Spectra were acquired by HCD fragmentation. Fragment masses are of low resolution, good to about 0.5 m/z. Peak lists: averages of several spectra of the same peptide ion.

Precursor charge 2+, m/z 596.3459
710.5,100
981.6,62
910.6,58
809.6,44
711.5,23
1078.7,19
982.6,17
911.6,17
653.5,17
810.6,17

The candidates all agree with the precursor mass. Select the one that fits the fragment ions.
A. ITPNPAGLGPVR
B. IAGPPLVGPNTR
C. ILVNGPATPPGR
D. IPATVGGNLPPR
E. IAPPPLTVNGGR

Answer: D

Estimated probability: 99%
Assignments:
653.5  y6+
710.5  y7+
809.6  y8+
910.6  y9+
981.6  y10+
1078.7  y11+
711.5  y7+ isotope
810.6  y8+ isotope
911.6  y9+ isotope
982.6  y10+ isotope